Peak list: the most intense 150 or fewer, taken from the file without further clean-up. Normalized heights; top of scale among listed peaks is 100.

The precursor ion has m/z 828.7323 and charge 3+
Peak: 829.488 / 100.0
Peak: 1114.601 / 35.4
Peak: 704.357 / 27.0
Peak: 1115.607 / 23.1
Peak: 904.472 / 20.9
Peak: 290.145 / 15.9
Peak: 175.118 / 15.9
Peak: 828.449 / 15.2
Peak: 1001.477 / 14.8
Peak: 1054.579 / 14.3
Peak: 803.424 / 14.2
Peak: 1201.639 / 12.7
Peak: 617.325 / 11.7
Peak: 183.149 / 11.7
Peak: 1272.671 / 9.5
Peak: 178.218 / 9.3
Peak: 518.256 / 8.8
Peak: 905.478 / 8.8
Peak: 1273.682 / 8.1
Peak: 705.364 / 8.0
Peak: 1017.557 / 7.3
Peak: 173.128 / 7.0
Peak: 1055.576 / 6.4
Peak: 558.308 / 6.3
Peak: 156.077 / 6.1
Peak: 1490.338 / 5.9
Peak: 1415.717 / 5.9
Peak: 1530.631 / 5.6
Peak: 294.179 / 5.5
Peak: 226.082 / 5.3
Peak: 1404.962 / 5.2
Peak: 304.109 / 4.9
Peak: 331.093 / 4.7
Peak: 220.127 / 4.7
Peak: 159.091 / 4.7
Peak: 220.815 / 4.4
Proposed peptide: STDYGNFLANEASPLTVSVIDDR
Certainty: confident
Also possible: none close
Mods: none
Molecular formula: C107H166N28O40
Matched intensity: 49%
Bonds covered: 12 of 22
Observed mass: 2483.175 Da
Specificity: one end was not made by the enzyme
Order taken from the database: S1-D3, Y4-E11, I20-D21
Fragment ions:
mz,ion
175.118,y1
290.145,y2
304.109,b3
518.256,y4
617.325,y5
704.357,y6
705.364,y6 isotope
803.424,y7
904.472,y8
905.478,y8 isotope
1017.557,y9
1114.601,y10
1115.607,y10 isotope
1201.639,y11
1272.671,y12
1273.682,y12 isotope

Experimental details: The sample comes from Homo sapiens. Conditions of this sample: material: retinal pigment epithelium, organelle-enriched fraction; clinical group: early AMD (Minnesota Grading System stage 2). Digestion was done with trypsin. Instrument = Orbitrap Fusion Lumos.